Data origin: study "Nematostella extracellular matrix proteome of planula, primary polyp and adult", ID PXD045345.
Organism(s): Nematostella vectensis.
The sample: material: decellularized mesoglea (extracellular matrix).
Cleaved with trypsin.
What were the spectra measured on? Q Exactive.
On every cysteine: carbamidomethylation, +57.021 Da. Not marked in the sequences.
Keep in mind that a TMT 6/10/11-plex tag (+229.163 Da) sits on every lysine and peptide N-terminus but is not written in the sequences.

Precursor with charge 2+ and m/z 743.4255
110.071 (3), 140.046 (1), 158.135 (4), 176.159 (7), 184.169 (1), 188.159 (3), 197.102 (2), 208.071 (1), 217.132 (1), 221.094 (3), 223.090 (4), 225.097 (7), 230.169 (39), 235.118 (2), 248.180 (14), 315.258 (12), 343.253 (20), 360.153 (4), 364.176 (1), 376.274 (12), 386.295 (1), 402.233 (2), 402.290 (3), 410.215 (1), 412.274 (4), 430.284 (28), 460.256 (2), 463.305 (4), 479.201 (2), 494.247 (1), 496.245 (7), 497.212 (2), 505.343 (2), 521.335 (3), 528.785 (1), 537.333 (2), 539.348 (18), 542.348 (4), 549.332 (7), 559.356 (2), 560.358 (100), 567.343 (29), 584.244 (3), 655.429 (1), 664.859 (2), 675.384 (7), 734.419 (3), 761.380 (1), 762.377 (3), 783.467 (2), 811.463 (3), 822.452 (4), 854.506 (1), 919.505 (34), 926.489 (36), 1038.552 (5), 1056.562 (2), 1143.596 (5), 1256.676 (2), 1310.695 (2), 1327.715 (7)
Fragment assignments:
| m/z | ion |
|---|---|
| 110.071 | imm H |
| 197.102 | internal-SH-CO |
| 225.097 | internal-SH |
| 230.169 | tag ion |
| 235.118 | internal-HP |
| 315.258 | a1 |
| 343.253 | b1 |
| 360.153 | internal-PFD |
| 376.274 | y1 |
| 402.290 | a2 |
| 412.274 | b2-H2O |
| 430.284 | b2 |
| 460.256 | y6^2 |
| 463.305 | y2 |
| 497.212 | internal-HPFD |
| 528.785 | y7^2 |
| 539.348 | a3 |
| 542.348 | y3-H2O |
| 549.332 | b3-H2O |
| 560.358 | y3 |
| 567.343 | b3 |
| 675.384 | y4 |
| 734.419 | precursor-H2O^2 |
| 783.467 | a5 |
| 811.463 | b5 |
| 822.452 | y5 |
| 919.505 | y6 |
| 926.489 | b6 |
| 1038.552 | y7-H2O |
| 1056.562 | y7 |
| 1143.596 | y8 |
What it could be:
- ISHPFDPSK (confidence 0.99)
Chemical formula: C63[13C]8H110N14[15N]2O18 | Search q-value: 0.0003 | Source protein: Calponin-homology (CH) domain-containing protein (NEMVEDRAFT_v1g239614, A7RNL3) | Protein positions: 1281-1289 | Measured neutral mass: 1484.836 Da | Stretches of unproven order: none